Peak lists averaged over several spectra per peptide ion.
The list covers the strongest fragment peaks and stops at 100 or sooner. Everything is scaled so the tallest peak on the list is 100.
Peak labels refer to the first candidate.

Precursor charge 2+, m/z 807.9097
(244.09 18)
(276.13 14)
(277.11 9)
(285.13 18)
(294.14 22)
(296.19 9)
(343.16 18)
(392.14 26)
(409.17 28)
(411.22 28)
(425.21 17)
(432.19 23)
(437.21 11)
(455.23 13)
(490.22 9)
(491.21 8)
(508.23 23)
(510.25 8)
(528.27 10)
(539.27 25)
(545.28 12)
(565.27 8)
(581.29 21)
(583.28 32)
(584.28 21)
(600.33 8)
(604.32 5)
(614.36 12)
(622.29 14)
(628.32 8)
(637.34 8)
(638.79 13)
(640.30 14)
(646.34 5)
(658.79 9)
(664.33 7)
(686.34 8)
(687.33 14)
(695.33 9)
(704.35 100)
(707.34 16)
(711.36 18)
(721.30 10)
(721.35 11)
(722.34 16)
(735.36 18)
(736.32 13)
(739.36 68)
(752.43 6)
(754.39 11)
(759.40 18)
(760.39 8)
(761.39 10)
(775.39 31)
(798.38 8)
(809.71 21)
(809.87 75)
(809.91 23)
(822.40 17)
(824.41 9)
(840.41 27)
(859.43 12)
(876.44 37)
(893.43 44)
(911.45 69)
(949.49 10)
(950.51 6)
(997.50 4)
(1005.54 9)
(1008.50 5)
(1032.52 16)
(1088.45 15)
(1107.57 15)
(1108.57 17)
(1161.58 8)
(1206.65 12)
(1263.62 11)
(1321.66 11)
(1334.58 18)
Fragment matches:
m/z 294.14: y2 +QF
m/z 409.17: y3 +D
m/z 508.23: y4 +V
m/z 704.35: y6 +PV
m/z 775.39: y7 +A
m/z 876.44: y8 +T
m/z 1032.52: y10 +GV
m/z 455.23: b5
m/z 583.28: b6 +Q
m/z 640.30: b7 +G
m/z 739.36: b8 +V
m/z 840.41: b9 +T
m/z 911.45: b10 +A
m/z 1008.50: b11 +P
m/z 1107.57: b12 +V
m/z 1206.65: b13 +V
m/z 1321.66: b14 +D
m/z 276.13: y2-H2O
m/z 277.11: y2-NH3
m/z 392.14: y3-NH3
m/z 490.22: y4-H2O
m/z 491.21: y4-NH3
m/z 686.34: y6-H2O
m/z 687.33: y6-NH3
m/z 437.21: b5-H2O
m/z 565.27: b6-H2O
m/z 622.29: b7-H2O
m/z 721.35: b8-H2O
m/z 722.34: b8-NH3
m/z 822.40: b9-H2O
m/z 893.43: b10-H2O
m/z 244.09: internal-DQ
m/z 296.19: internal-PVV
m/z 343.16: internal-VDQ
m/z 411.22: internal-PVVD
m/z 425.21: internal-PQAQ
m/z 539.27: internal-PVVDQ
m/z 581.29: internal-PQAQGV
m/z 584.28: b6 13C
m/z 1108.57: b12 13C
Rank 1: SAPQAQGVTAPVVDQF [very strong]
Elemental formula: C71H111N19O24
Calculated mass: 1613.8049 Da
Intensity explained: 64%

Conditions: The sample under study is from Zea mays. Fragmentation | CID.